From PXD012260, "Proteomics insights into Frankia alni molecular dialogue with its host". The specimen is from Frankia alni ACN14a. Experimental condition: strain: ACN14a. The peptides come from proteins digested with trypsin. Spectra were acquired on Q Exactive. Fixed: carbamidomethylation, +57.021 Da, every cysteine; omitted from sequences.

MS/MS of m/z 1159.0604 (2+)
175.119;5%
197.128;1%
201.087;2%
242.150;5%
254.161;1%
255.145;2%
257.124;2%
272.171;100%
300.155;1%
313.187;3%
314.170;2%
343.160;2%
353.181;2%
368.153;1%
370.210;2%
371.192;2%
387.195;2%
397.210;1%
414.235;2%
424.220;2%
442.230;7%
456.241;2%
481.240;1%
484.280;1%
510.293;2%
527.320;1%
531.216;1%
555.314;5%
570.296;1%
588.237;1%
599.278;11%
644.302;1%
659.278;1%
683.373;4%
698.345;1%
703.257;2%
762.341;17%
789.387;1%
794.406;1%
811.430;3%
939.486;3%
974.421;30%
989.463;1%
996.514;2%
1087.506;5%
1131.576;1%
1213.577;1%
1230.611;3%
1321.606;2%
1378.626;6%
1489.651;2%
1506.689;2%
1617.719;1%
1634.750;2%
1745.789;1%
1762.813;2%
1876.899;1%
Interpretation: AAVAELQQQGYALPDYPDDPR
Certainty: 99%
Mass error: +1.7 ppm; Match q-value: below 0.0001; Source protein: Isocitrate dehydrogenase [NADP] (icd, Q0RKL6); Residues: 95-115; Neutral mass: 2316.106 Da; Order not fixed by the main ion series: A1-V3, Y11-A12, P14-D15, P17-D18
Ions assigned: {"y1": 175.119, "internal-AE": 201.087, "b3": 242.150, "y2-H2O": 254.161, "y2-NH3": 255.145, "internal-QQ": 257.124, "y2": 272.171, "internal-VAE": 300.155, "b4": 313.187, "internal-AEL": 314.170, "internal-ELQ-H2O": 353.181, "internal-LQQ": 370.210, "internal-ELQ": 371.192, "y3": 387.195, "internal-ALPD": 397.210, "a5": 414.235, "b5-H2O": 424.220, "b5": 442.230, "a6": 527.320, "b6": 555.314, "y5": 599.278, "b7": 683.373, "internal-PDYPDD": 703.257, "y6": 762.341, "b8-NH3": 794.406, "b8": 811.430, "b9": 939.486, "y8": 974.421, "b10": 996.514, "y9": 1087.506, "b12-NH3": 1213.577, "b12": 1230.611, "y11": 1321.606, "y12": 1378.626, "y13-NH3": 1489.651, "y13": 1506.689, "y14-NH3": 1617.719, "y14": 1634.750, "y15-NH3": 1745.789, "y15": 1762.813}